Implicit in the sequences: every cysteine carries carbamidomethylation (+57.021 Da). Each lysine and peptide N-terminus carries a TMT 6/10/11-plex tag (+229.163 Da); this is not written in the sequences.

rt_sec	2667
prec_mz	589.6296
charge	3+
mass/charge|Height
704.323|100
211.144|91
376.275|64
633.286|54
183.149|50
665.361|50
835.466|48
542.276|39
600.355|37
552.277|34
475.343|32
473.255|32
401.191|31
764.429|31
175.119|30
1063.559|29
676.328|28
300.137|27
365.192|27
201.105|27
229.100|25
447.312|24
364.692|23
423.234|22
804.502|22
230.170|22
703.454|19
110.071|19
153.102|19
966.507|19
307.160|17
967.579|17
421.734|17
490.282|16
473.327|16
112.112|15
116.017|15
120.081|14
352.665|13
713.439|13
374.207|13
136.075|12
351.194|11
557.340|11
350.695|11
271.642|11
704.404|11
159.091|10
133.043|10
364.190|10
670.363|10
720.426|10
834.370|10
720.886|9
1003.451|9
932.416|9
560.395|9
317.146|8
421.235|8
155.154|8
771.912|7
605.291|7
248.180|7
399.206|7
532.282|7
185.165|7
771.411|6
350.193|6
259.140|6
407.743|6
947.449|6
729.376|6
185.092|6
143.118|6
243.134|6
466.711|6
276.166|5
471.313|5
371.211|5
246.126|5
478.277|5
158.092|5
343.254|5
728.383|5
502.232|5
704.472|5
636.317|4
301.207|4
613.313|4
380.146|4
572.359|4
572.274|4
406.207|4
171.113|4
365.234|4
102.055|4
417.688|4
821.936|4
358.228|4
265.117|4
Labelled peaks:
- y(1) +R, 175.119
- y(2) +T, 276.166
- y(3) +F, 423.234
- y(4) +E, 552.277
- y(5) +I, 665.361
- y(6) +V, 764.429
- y(7) +A, 835.466
- y(8) +M, 966.507
- y(9) +P, 1063.559
- y(9)^2+, 532.282
- b(1) +A, 301.207
- b(2) +G, 358.228
- b(3) +D, 473.255
- b(4) +C, 633.286
- b(5) +A, 704.323
- b(7) +PM, 932.416
- b(8) +A, 1003.451
- y(1)-NH3, 158.092
- y(2)-NH3, 259.140
- y(3)-NH3, 406.207
- y(6)-NH3^2+, 374.207
- a(4), 605.291
- a(5), 676.328
- int. APM, 300.137
- int. PMAV, 399.206
- immonium E, 102.055
- immonium F, 120.081
- immonium C(cam), 133.043
- tag ion, 230.170
Assignment: AGDCAPMAVIEFTR (firm)
Modified residues: only the fixed ones | Formula: C73[13C]4H124N19[15N]O23S2 | Precursor mass error: -1.4 ppm | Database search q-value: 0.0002 | Source protein: Large ribosomal subunit protein bL17 (rplQ, A0ABX6NBQ7) | Precursor neutral mass: 1765.867 Da | Residues whose order the peaks leave open: none

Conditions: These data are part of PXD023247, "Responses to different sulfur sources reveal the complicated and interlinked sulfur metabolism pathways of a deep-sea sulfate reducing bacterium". The sample originates from Oceanidesulfovibrio marinus. Sample details: run type: fraction series; strain: CS1; material: cells. Digestion enzyme: trypsin. Instrument used: Q Exactive Plus. Fragmentation used: HCD.